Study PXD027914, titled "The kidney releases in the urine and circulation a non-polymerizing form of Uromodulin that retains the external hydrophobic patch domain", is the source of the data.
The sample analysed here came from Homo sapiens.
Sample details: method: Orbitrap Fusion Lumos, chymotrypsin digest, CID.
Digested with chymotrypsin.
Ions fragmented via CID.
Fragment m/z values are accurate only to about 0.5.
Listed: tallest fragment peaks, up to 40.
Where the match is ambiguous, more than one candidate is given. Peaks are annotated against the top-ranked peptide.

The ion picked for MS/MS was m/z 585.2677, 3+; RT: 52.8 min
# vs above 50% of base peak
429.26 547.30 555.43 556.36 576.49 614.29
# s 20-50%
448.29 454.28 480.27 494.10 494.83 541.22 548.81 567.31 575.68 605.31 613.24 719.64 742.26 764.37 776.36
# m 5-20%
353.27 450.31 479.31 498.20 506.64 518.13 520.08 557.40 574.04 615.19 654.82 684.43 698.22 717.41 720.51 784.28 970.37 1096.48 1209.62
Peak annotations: 498.20 y3 +C[+57.0215]RY | 742.26 y5 +DE | 970.37 y7 +DI | 784.28 b7 | 450.31 b8++ +D | 506.64 b9++ +I | 480.27 y3-H2O | 555.43 b10-H2O++
Proposed peptide: KIGPEC[+57.0215]VDIDEC[+57.0215]RY - 85%
Modified residues: carbamidomethylation on C6 and carbamidomethylation on C12
Elemental formula: C73H116N20O26S2
Precursor mass error: +0.1 ppm
Share of listed intensity explained: 17%
Bonds covered: 4 of 13
Protein match: EGF-containing fibulin-like extracellular matrix protein 2 (EFEMP2, O95967)
Observed mass: 1752.781 Da
Order not shown by the fragments: K1-V7, D10-E11, C12-Y14